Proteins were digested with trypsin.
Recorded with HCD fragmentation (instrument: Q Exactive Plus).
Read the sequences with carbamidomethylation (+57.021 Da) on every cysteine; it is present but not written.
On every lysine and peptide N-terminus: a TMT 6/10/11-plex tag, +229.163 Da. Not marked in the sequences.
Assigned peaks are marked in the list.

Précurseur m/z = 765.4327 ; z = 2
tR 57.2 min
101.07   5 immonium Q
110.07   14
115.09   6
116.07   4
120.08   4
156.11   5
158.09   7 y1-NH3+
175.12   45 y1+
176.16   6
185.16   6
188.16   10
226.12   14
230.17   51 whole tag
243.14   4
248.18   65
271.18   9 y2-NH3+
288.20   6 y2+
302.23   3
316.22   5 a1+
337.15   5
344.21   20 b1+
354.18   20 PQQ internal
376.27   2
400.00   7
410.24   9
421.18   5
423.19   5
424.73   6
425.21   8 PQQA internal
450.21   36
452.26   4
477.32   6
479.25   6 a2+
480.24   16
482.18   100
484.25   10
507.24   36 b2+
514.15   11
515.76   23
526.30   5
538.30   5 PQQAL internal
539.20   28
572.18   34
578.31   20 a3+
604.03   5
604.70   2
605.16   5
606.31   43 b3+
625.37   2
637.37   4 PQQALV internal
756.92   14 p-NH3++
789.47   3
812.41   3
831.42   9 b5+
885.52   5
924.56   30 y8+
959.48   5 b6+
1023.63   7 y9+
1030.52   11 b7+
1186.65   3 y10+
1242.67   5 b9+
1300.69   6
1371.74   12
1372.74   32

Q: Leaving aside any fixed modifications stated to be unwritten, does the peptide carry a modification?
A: Yes. What should be reported: dioxidation on M2.

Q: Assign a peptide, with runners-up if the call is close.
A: NM[+31.9898]VPQQALVIR
P(correct): 90%

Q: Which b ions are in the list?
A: b1, b2, b3, b5, b6, b7 and b9.

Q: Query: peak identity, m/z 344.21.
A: m/z 344.21 is b1+: the first residue (N), charge 1+.

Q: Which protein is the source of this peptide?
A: Sodium/potassium-transporting ATPase subunit alpha-1 (Atp1a1, Q8VDN2), residues 163 to 173 (not unique: other genes encoding it, 3).